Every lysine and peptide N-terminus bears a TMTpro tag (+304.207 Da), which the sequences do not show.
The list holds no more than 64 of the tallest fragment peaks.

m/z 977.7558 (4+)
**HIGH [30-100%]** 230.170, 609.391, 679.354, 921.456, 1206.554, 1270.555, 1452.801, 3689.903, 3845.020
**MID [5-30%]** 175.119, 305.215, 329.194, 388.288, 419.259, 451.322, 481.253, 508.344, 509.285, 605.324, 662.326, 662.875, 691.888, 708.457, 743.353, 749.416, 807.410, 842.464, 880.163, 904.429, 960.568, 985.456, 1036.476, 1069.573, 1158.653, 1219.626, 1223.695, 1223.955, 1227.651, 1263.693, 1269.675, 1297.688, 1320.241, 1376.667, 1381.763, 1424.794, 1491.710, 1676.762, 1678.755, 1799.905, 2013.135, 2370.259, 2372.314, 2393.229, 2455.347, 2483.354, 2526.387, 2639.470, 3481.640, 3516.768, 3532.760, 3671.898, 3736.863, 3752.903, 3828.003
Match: NGEKGETGAP[+15.9949]GLKGENGLP[+15.9949]GDNGAP[+15.9949]GPM[+15.9949]GPR
P(correct): 0.30
Runners-up: NGEKGETGAP[+15.9949]GLKGENGLP[+15.9949]GDNGAP[+15.9949]GP[+15.9949]MGPR 0.05
Neutral mass: 3906.994 Da
Annotated peaks for the first candidate:
175.119: y1
305.215: whole tag
329.194: y3
419.259: b1
509.285: y5-CH4SO
605.324: b3
662.875: b7²⁺
679.354: y7-CH4SO
743.353: y7
807.410: y9-CH4SO
842.464: b17³⁺
880.163: b18³⁺
921.456: y10-CH4SO
985.456: y10
1206.554: y13-CH4SO
1223.695: b6
1270.555: y13
1376.667: y15-CH4SO
1381.763: b8
1452.801: b9
1676.762: y18-CH4SO

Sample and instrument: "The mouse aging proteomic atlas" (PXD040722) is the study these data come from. The biological source of the sample is Mus musculus. Tissue pulverised in liquid nitrogen; whole-tissue lysate in Laemmli buffer or low-soluble fraction after SDS/water washes; S-Trap trypsin digestion, TMT16plex labelling, high-pH RP fractionation; nano-LC C18 on Orbitrap Fusion Lumos, positive DDA. The sample: strain: C57BL/6J; genotype: wild type; mixed in run: ages 6, 15, 24 and 30 months. Proteins were digested with trypsin. The mass spectrometer used for acquisition was Orbitrap Fusion Lumos.